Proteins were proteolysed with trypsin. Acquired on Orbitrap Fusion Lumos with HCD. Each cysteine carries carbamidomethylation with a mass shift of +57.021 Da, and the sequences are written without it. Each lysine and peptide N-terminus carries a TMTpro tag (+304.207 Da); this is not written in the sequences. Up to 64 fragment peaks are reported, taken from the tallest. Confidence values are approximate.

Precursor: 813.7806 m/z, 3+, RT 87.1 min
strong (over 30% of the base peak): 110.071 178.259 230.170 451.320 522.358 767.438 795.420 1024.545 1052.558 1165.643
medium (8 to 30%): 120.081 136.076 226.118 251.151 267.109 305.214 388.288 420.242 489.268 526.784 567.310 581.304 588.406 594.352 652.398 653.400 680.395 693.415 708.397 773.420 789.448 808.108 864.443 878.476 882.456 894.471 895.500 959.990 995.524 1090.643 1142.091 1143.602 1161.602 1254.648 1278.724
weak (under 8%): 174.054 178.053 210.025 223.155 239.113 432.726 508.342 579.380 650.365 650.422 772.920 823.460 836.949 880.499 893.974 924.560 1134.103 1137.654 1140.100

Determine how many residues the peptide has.
It contains 16 residues.

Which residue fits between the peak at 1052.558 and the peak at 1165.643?
It works out to 113.085, which fits leucine or isoleucine (L/I) (residue mass 113.084).

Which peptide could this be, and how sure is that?
* DFIDSLGLLHEQNMAK: 0.99

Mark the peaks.
y1 (451.32), y2 (522.36), y3 (653.40), y4 (767.44), y5 (895.50), y6 (1024.55), y7 (1161.60), y7++ (581.30), b1 (420.24), b2 (567.31), b3 (680.40), b4 (795.42), b5 (882.46), b7 (1052.56), b8 (1165.64), b9 (1278.72), b10++ (708.40), b11++ (772.92), b12++ (836.95), b13++ (893.97), y5-NH3 (878.48), b5-H2O (864.44), a3 (652.40), a8 (1137.65), prec-NH3+++ (808.11), int LH-CO (223.16), int HE-CO (239.11), int LH (251.15), int HE (267.11), Imm-H (110.07), Imm-F (120.08), cleaved tag (305.21), b13++ 13C (894.47)

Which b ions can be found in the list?
b1, b2, b3, b4, b5, b7, b8, b9, b10, b11, b12 and b13.